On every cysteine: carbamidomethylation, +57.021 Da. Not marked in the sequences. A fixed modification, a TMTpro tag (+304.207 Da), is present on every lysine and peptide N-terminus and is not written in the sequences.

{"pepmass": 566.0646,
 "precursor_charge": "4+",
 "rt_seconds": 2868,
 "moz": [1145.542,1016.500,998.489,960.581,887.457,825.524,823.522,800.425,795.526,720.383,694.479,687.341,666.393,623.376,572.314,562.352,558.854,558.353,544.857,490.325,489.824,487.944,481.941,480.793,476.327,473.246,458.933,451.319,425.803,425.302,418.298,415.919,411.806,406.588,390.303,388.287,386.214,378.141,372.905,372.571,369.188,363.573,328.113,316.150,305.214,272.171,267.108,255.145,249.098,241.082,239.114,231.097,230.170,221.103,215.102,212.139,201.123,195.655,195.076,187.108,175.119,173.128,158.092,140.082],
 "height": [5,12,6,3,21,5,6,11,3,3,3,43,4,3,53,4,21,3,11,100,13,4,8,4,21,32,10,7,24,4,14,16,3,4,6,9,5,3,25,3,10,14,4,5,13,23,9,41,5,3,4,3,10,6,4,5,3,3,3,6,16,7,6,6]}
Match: IKEHEESLDVSNPR
P(correct): 0.99
Next best: none close
Calculated mass: 2260.2309 Da
Bonds covered: 13 of 13
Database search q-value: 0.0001
Observed mass: 2260.229 Da
Residues whose order the peaks leave open: none
Fragment ions:
m/z 490.325: b3 2+
m/z 572.314: y5
m/z 687.341: y6
m/z 255.145: y2-NH3
m/z 473.246: y4
m/z 372.905: b4 3+
m/z 425.803: b2 2+
m/z 272.171: y2
m/z 558.854: b4 2+
m/z 887.457: y8
m/z 415.919: b5 3+
m/z 175.119: y1
m/z 418.298: b1
m/z 305.214: whole tag
m/z 1016.500: y9
m/z 800.425: y7
m/z 458.933: b6 3+
m/z 369.188: y3-NH3
m/z 267.108: int. EH
m/z 173.128: int. SL-CO
m/z 187.108: int. VS
m/z 158.092: y1-NH3
m/z 998.489: y9-H2O
m/z 390.303: a1
m/z 1145.542: y10
m/z 249.098: int. EH-H2O
m/z 386.214: y3
m/z 316.150: int. SLD
m/z 215.102: int. DV
m/z 562.352: int. KE
m/z 239.114: int. EH-CO
m/z 487.944: b7 3+
m/z 623.376: b5 2+
m/z 201.123: int. SL

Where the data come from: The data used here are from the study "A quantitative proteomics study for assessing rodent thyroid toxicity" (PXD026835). Sample species: Rattus norvegicus. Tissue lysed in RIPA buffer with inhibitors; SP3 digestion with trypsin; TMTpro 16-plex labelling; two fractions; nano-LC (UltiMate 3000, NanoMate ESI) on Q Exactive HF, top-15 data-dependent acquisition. Sample details: strain: Wistar (RjHan:WI), male; material: liver; fraction: 2. Digestion was done with trypsin. The spectra come from Q Exactive HF, and fragmentation was by HCD.